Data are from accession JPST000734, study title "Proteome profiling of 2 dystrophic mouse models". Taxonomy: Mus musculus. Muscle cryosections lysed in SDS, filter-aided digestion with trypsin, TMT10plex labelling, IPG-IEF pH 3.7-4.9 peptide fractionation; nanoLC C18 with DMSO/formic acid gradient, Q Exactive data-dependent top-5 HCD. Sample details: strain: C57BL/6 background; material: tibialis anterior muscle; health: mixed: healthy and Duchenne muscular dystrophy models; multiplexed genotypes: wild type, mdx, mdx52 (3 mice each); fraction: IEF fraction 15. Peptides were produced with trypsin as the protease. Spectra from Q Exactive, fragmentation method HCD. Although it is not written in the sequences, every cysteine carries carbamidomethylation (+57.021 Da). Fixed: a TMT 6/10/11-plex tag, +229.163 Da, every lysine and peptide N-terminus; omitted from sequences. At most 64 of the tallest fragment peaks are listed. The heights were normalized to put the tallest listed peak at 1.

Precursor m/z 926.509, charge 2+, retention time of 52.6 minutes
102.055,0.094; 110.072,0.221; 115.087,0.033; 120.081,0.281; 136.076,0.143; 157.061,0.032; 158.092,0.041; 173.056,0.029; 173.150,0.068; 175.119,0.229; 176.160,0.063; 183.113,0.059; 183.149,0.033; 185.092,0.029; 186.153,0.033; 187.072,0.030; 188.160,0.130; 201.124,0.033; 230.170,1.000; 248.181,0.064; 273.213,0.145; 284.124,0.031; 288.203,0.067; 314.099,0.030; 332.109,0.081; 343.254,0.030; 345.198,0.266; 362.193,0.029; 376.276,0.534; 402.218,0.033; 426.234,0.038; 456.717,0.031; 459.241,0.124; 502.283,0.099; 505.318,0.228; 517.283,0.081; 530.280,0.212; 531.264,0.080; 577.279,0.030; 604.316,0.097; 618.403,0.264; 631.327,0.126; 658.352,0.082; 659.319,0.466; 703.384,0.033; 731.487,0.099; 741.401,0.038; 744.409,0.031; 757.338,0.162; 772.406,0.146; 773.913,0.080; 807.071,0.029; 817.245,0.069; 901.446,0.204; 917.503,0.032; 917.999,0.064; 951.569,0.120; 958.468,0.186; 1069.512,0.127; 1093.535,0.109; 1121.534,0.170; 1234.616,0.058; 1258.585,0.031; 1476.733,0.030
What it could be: {"DGGAEIEGYILEK": "very high"}
Calculated mass: 1851.0031 Da
Share of listed intensity explained: 63%
Backbone bonds with an ion: 12 of 12
Protein match: Titin (Ttn, A2ASS6)
Residues: 26717-26729
Observed mass: 1851.003 Da
Cleavage: one end was not made by the enzyme
Residues the ladder does not order: none
Fragment matches: cleaved tag = 230.170, y1 = 376.276, b5 = 659.319, b1 = 345.198, y3 = 618.403, y2 = 505.318, b4 = 530.280, b7 = 901.446, b8 = 958.468, b9 = 1121.534, b6 = 772.406, Y immonium = 136.076, a5 = 631.327, b3 = 459.241, y6 = 951.569, a9 = 1093.535, a4 = 502.283, y4 = 731.487, E immonium = 102.055, p-17^2 = 917.999, b10 = 1234.616, b2 = 402.218, p-18^2 = 917.503, a6 = 744.409, int(EG) = 187.072, b12 = 1476.733